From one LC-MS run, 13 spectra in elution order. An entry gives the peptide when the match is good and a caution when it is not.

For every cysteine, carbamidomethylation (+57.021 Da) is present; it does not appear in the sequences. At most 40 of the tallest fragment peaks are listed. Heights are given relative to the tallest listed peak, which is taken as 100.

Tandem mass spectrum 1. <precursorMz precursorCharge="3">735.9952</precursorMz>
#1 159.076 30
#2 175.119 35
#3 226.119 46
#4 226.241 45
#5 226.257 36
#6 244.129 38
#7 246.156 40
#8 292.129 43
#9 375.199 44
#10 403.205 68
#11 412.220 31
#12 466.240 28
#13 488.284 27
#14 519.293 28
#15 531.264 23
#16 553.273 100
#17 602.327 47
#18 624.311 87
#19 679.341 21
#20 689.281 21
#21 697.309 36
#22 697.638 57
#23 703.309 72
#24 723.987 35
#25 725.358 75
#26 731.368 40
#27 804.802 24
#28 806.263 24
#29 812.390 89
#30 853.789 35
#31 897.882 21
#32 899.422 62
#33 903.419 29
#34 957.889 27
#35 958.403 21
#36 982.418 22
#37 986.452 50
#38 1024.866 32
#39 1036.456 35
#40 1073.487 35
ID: DKPAPST(ph)PTGTSSSSTASSGFR (60%) or DKPAPS(ph)TPTGTSSSSTASSGFR (30%) or DKPAPSTPT(ph)GTSSSSTASSGFR (5%)
Explained peaks (first sequence):
| m/z | ion |
|---|---|
| 175.12 | y1 +R |
| 466.24 | y4 +SGF |
| 553.27 | y5 +S |
| 624.31 | y6 +A |
| 725.36 | y7 +T |
| 812.39 | y8 +S |
| 899.42 | y9 +S |
| 986.45 | y10 +S |
| 1073.49 | y11 +S |
| 897.88 | y18^2 |
| 244.13 | b2 +DK |
| 412.22 | b4 +PA |
| 226.12 | b2-H2O |
| 679.34 | b7-H3PO4 |
| 689.28 | b14-NH3^2 |
| 159.08 | internal TG |
| 292.13 | internal SGF |

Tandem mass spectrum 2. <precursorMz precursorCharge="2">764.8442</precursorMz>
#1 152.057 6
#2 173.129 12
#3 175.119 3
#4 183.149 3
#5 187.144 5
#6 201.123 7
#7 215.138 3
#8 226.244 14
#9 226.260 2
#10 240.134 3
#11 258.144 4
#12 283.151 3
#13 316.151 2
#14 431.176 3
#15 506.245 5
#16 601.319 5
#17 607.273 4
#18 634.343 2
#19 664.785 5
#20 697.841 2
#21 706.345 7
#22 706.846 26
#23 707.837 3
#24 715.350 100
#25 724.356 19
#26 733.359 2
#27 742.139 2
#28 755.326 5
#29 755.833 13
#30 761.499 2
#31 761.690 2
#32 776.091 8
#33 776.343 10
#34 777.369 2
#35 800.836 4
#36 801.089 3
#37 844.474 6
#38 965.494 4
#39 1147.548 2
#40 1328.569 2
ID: SLDDSS(ph)PLKETEK (60%) or SLDDS(ph)SPLKETEK (35%)
Explained peaks (first sequence):
| m/z | ion |
|---|---|
| 506.25 | y4 |
| 634.34 | y5 +K |
| 844.47 | y7 +PL |
| 607.27 | y10^2 +DSS(ph) |
| 1328.57 | y11 +D |
| 664.79 | y11^2 |
| 201.12 | b2 +SL |
| 316.15 | b3 +D |
| 431.18 | b4 +D |
| 258.14 | y2-H2O |
| 173.13 | a2 |
| 755.83 | prec-H2O^2 |

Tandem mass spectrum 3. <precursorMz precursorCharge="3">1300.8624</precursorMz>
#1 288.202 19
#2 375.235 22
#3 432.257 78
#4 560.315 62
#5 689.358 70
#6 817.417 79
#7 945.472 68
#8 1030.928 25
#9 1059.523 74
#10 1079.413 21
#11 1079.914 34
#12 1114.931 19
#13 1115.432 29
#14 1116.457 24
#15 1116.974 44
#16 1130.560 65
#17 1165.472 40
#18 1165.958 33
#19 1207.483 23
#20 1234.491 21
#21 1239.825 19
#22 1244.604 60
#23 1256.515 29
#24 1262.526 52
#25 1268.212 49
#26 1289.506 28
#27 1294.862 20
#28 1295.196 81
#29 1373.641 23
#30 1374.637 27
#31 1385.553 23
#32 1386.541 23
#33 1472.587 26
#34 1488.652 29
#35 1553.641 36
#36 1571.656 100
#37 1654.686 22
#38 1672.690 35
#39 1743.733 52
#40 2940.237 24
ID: ALSGSGNDGASHSDESVTAGSS(ph)DENDENANQQEQGSIR (45%) or ALSGSGNDGASHSDESVTAGS(ph)SDENDENANQQEQGSIR (45%)
Explained peaks (first sequence):
| m/z | ion |
|---|---|
| 288.20 | y2 +IR |
| 375.24 | y3 +S |
| 432.26 | y4 +G |
| 560.32 | y5 +Q |
| 689.36 | y6 +E |
| 817.42 | y7 +Q |
| 945.47 | y8 +Q |
| 1059.52 | y9 +N |
| 1130.56 | y10 +A |
| 1244.60 | y11 +N |
| 1373.64 | y12 +E |
| 1488.65 | y13 +D |
| 1079.41 | y19^2 |
| 1114.93 | y20^2 +A |
| 1165.47 | y21^2 +T |
| 1256.52 | b14 |
| 1385.55 | b15 +E |
| 1472.59 | b16 +S |
| 1571.66 | b17 +V |
| 1672.69 | b18 +T |
| 1743.73 | b19 +A |
| 1116.46 | y21-H3PO4^2 |
| 1553.64 | b17-H2O |
| 1654.69 | b18-H2O |
| 1268.21 | prec-H3PO4^3 |
| 1294.86 | prec-H2O^3 |
| 1295.20 | prec-NH3^3 |
| 1079.91 | y19^2+i |
| 1115.43 | y20^2+i |
| 1374.64 | y12+i |

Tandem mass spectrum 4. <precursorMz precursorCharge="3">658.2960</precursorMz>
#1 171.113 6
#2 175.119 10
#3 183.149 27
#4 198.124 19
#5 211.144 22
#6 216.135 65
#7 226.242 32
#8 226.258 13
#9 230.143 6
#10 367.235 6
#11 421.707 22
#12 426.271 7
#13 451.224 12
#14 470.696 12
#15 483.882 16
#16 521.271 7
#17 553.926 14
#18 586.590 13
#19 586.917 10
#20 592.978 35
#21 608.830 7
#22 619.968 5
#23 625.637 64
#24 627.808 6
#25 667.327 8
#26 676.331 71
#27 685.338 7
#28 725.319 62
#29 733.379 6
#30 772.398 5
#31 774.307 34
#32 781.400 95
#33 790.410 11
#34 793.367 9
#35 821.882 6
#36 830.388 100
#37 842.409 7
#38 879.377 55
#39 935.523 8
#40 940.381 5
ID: SKPLPETLS(ph)PCGS(ph)QRR (80%) or SKPLPET(ph)LSPCGS(ph)QRR (5%)
Explained peaks (first sequence):
| m/z | ion |
|---|---|
| 175.12 | y1 +R |
| 230.14 | y3^2 +QR |
| 940.38 | y7 |
| 470.70 | y7^2 |
| 774.31 | y12^2 |
| 879.38 | y14^2 +PL |
| 586.59 | y14^3 |
| 216.14 | b2 +SK |
| 426.27 | b4 +PL |
| 842.41 | y7-H3PO4 |
| 421.71 | y7-H3PO4^2 |
| 725.32 | y12-H3PO4^2 |
| 830.39 | y14-H3PO4^2 |
| 198.12 | b2-H2O |
| 935.52 | b9-H3PO4 |
| 625.64 | prec-H3PO4^3 |
| 183.15 | internal PL-CO |
| 211.14 | internal PL |

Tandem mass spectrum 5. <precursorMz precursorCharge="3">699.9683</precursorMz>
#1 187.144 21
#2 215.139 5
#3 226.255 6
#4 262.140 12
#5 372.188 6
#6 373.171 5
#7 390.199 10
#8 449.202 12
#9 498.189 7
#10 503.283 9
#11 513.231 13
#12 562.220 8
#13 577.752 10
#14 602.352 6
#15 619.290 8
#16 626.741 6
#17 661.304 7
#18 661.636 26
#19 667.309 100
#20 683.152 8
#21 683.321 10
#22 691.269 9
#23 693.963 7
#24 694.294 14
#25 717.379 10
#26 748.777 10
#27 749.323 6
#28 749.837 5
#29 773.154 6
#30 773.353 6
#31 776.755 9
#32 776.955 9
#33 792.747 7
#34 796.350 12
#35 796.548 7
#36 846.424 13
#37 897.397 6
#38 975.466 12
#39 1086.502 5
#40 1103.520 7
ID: SGS(ph)HRDFQQEEDVIQDK (55%) or S(ph)GSHRDFQQEEDVIQDK (40%)
Explained peaks (first sequence):
| m/z | ion |
|---|---|
| 262.14 | y2 +DK |
| 390.20 | y3 +Q |
| 503.28 | y4 +I |
| 602.35 | y5 +V |
| 717.38 | y6 +D |
| 846.42 | y7 +E |
| 975.47 | y8 +E |
| 1103.52 | y9 +Q |
| 498.19 | b8^2 |
| 562.22 | b9^2 +Q |
| 626.74 | b10^2 +E |
| 691.27 | b11^2 +E |
| 748.78 | b12^2 +D |
| 372.19 | y3-H2O |
| 373.17 | y3-NH3 |
| 1086.50 | y9-NH3 |
| 897.40 | b8-H3PO4 |
| 449.20 | b8-H3PO4^2 |
| 513.23 | b9-H3PO4^2 |
| 577.75 | b10-H3PO4^2 |
| 749.32 | b13-H3PO4^2 |
| 667.31 | prec-H3PO4^3 |
| 693.96 | prec-H2O^3 |
| 694.29 | prec-NH3^3 |

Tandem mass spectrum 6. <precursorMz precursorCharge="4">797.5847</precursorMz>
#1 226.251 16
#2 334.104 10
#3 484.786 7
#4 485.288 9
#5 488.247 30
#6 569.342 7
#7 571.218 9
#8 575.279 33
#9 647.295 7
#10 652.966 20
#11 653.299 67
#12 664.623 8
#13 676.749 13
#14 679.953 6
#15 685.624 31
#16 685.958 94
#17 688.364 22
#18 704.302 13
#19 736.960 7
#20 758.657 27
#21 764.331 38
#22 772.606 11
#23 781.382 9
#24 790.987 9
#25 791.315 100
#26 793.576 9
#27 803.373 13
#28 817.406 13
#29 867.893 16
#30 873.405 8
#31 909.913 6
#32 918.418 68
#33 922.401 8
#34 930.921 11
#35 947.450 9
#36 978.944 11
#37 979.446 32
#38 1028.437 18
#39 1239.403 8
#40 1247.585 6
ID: GQDFHNGS(ph)SDNITEDDKSQSQELSPSER (45%) or GQDFHNGSS(ph)DNITEDDKSQSQELSPSER (45%)
Explained peaks (first sequence):
| m/z | ion |
|---|---|
| 488.25 | y4 |
| 575.28 | y5 +S |
| 688.36 | y6 +L |
| 817.41 | y7 +E |
| 1247.59 | y11 |
| 803.37 | y14^2 +DDK |
| 867.89 | y15^2 +E |
| 918.42 | y16^2 +T |
| 1239.40 | b11 |
| 676.75 | b12^2 +I |
| 909.91 | y16-NH3^2 |
| 571.22 | b11-H3PO4^2 |

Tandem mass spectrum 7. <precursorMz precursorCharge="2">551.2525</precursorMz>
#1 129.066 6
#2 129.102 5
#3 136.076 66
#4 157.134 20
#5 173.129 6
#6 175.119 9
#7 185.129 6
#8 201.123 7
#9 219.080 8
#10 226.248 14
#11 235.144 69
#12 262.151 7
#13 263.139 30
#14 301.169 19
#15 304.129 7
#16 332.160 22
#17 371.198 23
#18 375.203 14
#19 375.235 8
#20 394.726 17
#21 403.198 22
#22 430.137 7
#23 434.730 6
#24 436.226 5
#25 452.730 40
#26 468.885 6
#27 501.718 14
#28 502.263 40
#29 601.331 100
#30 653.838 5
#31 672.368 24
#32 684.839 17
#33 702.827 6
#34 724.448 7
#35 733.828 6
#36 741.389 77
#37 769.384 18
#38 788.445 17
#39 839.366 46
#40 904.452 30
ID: VYS(ph)APEISR (99%)
Explained peaks:
| m/z | ion |
|---|---|
| 175.12 | y1 +R |
| 262.15 | y2 +S |
| 375.24 | y3 +I |
| 601.33 | y5 +PE |
| 301.17 | y5^2 |
| 672.37 | y6 +A |
| 839.37 | y7 +S(ph) |
| 501.72 | y8^2 +Y |
| 263.14 | b2 +VY |
| 430.14 | b3 +S(ph) |
| 741.39 | y7-H3PO4 |
| 371.20 | y7-H3PO4^2 |
| 904.45 | y8-H3PO4 |
| 452.73 | y8-H3PO4^2 |
| 332.16 | b3-H3PO4 |
| 403.20 | b4-H3PO4 |
| 235.14 | a2 |
| 502.26 | prec-H3PO4^2 |
| 173.13 | internal IS-CO |
| 201.12 | internal IS |
| 136.08 | immonium Y |

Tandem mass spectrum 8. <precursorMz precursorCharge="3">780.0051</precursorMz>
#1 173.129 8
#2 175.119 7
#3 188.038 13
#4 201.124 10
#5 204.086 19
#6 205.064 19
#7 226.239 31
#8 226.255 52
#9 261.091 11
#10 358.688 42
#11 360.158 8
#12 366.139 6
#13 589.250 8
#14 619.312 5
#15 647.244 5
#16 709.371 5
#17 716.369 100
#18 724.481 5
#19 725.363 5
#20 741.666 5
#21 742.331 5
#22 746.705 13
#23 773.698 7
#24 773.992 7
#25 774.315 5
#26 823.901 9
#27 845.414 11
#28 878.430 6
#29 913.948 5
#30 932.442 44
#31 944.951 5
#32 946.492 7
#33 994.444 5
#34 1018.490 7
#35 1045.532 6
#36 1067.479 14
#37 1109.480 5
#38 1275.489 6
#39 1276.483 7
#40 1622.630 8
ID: GM(ox)FDDTRSS(ph)ISISEPGSQTAR (40%) or GM(ox)FDDTRS(ph)SISISEPGSQTAR (25%) or GM(ox)FDDT(ph)RSSISISEPGSQTAR (10%) or GM(ox)FDDTRSSIS(ph)ISEPGSQTAR (10%)
Explained peaks (first sequence):
| m/z | ion |
|---|---|
| 175.12 | y1 +R |
| 619.31 | y6 |
| 716.37 | y7 +P |
| 358.69 | y7^2 |
| 845.41 | y8 +E |
| 932.44 | y9 +S |
| 1045.53 | y10 +I |
| 1067.48 | y19^2 |
| 205.06 | b2 +GM(ox) |
| 647.24 | b11^2 |
| 1622.63 | b14 +ISE |
| 944.95 | y18-H3PO4^2 |
| 1018.49 | y19-H3PO4^2 |
| 1275.49 | b11-H2O |
| 773.99 | prec-H2O^3 |
| 173.13 | internal IS-CO |
| 201.12 | internal IS |
| 1276.48 | b11-H2O+i |

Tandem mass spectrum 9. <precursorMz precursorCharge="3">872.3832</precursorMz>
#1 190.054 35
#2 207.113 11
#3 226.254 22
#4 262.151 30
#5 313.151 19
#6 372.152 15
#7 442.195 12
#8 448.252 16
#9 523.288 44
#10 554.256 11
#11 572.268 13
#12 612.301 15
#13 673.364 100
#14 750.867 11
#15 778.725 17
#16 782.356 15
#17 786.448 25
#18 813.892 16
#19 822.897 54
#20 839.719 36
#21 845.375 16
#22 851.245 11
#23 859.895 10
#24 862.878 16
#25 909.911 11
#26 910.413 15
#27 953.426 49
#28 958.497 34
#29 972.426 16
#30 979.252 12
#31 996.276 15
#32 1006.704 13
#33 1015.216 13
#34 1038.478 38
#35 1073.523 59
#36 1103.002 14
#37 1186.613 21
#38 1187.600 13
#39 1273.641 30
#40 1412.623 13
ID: T(ph)ASAEGLSTNTGEEASAITHDETSR (65%) or TAS(ph)AEGLSTNTGEEASAITHDETSR (25%)
Explained peaks (first sequence):
| m/z | ion |
|---|---|
| 262.15 | y2 +SR |
| 845.38 | y7 |
| 909.91 | y17^2 |
| 953.43 | y18^2 +S |
| 1038.48 | y20^2 +GL |
| 1103.00 | y21^2 +E |
| 313.15 | b4-H3PO4 |
| 442.20 | b5-H3PO4 |
| 612.30 | b7-H3PO4 |
| 839.72 | prec-H3PO4^3 |
| 910.41 | y17^2+i |

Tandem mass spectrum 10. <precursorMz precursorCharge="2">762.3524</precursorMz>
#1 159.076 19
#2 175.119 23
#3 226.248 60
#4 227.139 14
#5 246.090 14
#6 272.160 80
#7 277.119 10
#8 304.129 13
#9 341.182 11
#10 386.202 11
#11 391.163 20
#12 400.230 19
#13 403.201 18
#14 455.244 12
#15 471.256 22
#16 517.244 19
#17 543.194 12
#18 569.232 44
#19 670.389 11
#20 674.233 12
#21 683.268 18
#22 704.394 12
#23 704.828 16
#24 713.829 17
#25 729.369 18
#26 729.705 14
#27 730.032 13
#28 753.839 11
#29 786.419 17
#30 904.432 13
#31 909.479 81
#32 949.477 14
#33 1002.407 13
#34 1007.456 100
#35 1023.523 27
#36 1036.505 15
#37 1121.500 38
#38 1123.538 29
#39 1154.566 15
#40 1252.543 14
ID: SALMNPNLNPTGS(ph)K (85%) or SALMNPNLNPT(ph)GSK (5%)
Explained peaks (first sequence):
| m/z | ion |
|---|---|
| 569.23 | y5 |
| 1007.46 | y9 |
| 1121.50 | y10 +N |
| 1252.54 | y11 +M |
| 159.08 | b2 +SA |
| 272.16 | b3 +L |
| 403.20 | b4 +M |
| 517.24 | b5 +N |
| 471.26 | y5-H3PO4 |
| 909.48 | y9-H3PO4 |
| 455.24 | y9-H3PO4^2 |
| 1023.52 | y10-H3PO4 |
| 1154.57 | y11-H3PO4 |
| 753.84 | prec-NH3^2 |
| 246.09 | internal MN |

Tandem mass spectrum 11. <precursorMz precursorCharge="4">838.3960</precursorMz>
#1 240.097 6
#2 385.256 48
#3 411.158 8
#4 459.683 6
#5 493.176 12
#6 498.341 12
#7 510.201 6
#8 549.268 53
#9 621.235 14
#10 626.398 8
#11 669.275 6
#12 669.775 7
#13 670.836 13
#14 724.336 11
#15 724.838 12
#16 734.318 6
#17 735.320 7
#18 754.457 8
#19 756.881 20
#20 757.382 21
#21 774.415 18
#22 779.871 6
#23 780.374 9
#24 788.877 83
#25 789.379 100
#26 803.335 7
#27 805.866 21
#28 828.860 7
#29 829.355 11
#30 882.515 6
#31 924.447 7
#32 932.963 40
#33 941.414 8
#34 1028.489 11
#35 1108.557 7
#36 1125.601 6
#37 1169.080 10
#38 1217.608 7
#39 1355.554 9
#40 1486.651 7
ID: STSSS(ph)PPPPPPSSSLPQQEQEQDQQQLPLR (30%) or STSS(ph)SPPPPPPSSSLPQQEQEQDQQQLPLR (10%) or S(ph)TSSSPPPPPPSSSLPQQEQEQDQQQLPLR (10%) or STS(ph)SSPPPPPPSSSLPQQEQEQDQQQLPLR (5%)
Explained peaks (first sequence):
| m/z | ion |
|---|---|
| 385.26 | y3 +PLR |
| 498.34 | y4 +L |
| 626.40 | y5 +Q |
| 754.46 | y6 +Q |
| 882.52 | y7 +Q |
| 1125.60 | y9 +QD |
| 932.96 | y15^2 |
| 1486.65 | b15 |
| 924.45 | y15-NH3^2 |
| 1355.55 | b14-H2O |

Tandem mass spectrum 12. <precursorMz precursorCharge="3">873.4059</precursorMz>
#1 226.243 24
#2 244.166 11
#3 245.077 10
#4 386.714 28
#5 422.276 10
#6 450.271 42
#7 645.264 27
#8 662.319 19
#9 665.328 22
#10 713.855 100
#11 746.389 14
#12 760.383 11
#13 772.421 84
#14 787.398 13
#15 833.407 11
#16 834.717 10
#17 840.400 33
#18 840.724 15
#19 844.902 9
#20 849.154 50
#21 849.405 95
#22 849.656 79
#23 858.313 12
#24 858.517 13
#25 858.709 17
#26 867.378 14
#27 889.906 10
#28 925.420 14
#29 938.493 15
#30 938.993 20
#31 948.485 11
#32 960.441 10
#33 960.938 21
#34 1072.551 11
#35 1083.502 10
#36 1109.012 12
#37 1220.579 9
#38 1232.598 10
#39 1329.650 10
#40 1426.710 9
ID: (ac)-S(ph)QYNQPPVGVPPPQGYPPEGYPK (85%)
Explained peaks:
| m/z | ion |
|---|---|
| 244.17 | y2 +PK |
| 787.40 | y7 |
| 1232.60 | y11 |
| 1329.65 | y12 +P |
| 665.33 | y12^2 |
| 1426.71 | y13 +P |
| 713.86 | y13^2 |
| 938.49 | y18^2 |
| 645.26 | b5-H3PO4 |
| 450.27 | internal PPVGV |
| 938.99 | y18^2+i |

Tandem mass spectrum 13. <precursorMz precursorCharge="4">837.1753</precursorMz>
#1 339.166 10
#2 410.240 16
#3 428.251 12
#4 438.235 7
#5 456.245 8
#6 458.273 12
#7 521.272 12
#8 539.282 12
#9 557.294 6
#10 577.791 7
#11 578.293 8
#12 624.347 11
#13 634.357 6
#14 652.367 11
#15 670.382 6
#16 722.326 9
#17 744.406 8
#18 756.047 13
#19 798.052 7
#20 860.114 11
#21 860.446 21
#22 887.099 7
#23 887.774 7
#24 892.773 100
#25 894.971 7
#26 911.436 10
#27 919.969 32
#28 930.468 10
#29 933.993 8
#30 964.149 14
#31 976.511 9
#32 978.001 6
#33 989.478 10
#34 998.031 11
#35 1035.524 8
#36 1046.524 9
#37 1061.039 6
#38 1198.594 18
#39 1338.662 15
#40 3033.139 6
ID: ELGGVTLPSTNSVLGVYSSSKDPVHVPS(ph)PVSR (90%)
Explained peaks:
| m/z | ion |
|---|---|
| 458.27 | y4 |
| 722.33 | y6 +PS(ph) |
| 577.79 | y10^2 |
| 911.44 | y16^2 |
| 989.48 | y18^2 +GV |
| 1338.66 | y25^2 |
| 892.77 | y25^3 |
| 930.47 | y26^3 +L |
| 964.15 | y27^3 +T |
| 456.25 | b5 |
| 557.29 | b6 +T |
| 670.38 | b7 +L |
| 624.35 | y6-H3PO4 |
| 339.17 | b4-H2O |
| 438.24 | b5-H2O |
| 539.28 | b6-H2O |
| 652.37 | b7-H2O |
| 428.25 | a5 |
| 578.29 | y10^2+i |

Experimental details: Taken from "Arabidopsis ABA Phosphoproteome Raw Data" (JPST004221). Source species: Arabidopsis thaliana. The sample: strain: Col-0; genotype: wild type; material: shoot; treatment: abscisic acid (ABA); dose: 50 µM; time: 90 min; extract: phosphopeptide enrichment (HAMMOC). The proteins were cleaved with trypsin. Mass spectrometer Q Exactive, fragmentation HCD.